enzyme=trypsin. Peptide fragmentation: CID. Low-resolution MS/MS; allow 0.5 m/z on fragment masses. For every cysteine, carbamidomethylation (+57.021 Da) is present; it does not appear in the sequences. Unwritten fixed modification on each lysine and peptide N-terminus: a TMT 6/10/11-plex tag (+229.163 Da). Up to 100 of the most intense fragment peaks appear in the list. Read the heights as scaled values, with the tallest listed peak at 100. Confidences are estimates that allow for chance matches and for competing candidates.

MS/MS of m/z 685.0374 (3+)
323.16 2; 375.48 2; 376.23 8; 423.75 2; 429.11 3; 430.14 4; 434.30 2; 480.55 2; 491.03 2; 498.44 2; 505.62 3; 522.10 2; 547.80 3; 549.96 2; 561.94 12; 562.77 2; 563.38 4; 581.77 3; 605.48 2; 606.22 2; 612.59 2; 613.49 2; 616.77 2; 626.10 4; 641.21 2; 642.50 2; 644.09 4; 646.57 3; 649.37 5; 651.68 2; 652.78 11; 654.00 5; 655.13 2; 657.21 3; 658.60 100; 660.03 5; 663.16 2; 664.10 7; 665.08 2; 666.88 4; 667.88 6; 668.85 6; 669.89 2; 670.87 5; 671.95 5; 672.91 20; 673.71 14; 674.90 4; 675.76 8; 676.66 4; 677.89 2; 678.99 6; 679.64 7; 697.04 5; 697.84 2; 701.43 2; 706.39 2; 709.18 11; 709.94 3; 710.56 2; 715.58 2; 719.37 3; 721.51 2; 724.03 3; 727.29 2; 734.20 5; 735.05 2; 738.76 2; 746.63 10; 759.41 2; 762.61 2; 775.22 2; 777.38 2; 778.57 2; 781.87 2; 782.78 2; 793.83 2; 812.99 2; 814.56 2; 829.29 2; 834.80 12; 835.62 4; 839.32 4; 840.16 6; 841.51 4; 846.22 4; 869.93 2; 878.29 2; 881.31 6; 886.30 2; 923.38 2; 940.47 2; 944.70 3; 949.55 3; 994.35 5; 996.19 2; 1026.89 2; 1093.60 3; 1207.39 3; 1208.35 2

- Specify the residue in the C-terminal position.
  That is lysine (K).

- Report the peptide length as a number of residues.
  14 residues long.

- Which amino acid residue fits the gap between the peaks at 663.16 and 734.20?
  Observed difference: 71.04. Matching residue: alanine (A). Residue mass: 71.04.

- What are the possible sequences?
  - MSNTAFIVNHFADK, 99%

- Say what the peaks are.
  y1	376.23
y2	491.03
y4	709.18
y5	846.22
b4	663.16
b5	734.20
b6	881.31
b7	994.35
b9	1207.39
b10(2+)	672.91
b3 or y3	561.94
y11(2+) or b11(2+)	746.63
b5+i	735.05
b9+i	1208.35

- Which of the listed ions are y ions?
  y1, y2, y4 and y5.

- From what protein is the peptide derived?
  Unconventional myosin-Vb (Myo5b, P21271, Mus musculus), residues 543 to 556.

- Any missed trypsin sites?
  It has none.

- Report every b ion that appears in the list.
  b4, b5, b6, b7, b9 and b10.